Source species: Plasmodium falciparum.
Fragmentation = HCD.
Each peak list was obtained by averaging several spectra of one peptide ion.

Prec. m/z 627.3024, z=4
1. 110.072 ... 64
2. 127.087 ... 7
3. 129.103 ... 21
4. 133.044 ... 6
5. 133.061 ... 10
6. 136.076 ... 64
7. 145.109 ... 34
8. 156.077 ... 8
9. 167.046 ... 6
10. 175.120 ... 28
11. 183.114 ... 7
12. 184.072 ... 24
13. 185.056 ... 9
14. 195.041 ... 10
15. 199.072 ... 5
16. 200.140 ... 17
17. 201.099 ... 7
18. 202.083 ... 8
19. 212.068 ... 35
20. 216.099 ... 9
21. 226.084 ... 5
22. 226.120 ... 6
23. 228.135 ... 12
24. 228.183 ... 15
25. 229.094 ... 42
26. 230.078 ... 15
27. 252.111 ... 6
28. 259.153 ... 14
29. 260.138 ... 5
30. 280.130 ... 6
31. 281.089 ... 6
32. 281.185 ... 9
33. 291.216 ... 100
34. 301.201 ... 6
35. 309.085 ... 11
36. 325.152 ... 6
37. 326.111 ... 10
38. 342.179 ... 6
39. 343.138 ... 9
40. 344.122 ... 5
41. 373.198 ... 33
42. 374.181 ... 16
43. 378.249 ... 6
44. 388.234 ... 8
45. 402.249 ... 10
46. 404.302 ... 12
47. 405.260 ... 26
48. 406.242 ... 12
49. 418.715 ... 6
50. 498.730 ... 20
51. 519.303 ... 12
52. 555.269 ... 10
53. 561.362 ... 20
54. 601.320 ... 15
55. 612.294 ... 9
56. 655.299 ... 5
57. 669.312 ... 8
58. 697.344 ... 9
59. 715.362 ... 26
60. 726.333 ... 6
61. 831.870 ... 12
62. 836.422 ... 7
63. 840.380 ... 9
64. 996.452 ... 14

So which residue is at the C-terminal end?
R, that is, arginine.

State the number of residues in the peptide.
The peptide has 18 residues.

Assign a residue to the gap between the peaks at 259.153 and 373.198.
That is a gap of 114.045, so it matches asparagine (N) (residue mass 114.043).

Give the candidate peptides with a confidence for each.
(itraq4)-NNINNINNNNNIC(cam)C(cam)DNK(itraq4)R
Probability correct: 99%
Other possibilities: none

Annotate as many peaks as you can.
{"y1": 175.120, "y3": 561.362, "y3²⁺": 281.185, "y5": 836.422, "y5²⁺": 418.715, "y6": 996.452, "y6²⁺": 498.730, "y7²⁺": 555.269, "y8²⁺": 612.294, "y9²⁺": 669.312, "y10²⁺": 726.333, "y12²⁺": 840.380, "b1": 259.153, "b2": 373.198, "y12-NH3²⁺": 831.870, "b5-NH3": 697.344, "NIN internal": 342.179, "NNN internal": 343.138, "immonium C(cam)": 133.044, "whole tag": 145.109}

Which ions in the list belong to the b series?
b1 and b2.

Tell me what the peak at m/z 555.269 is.
The ion y7²⁺ accounts for m/z 555.269: the last 7 residues (ICCDNKR), charge 2+.

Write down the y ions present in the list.
y1, y3, y5, y6, y7, y8, y9, y10 and y12.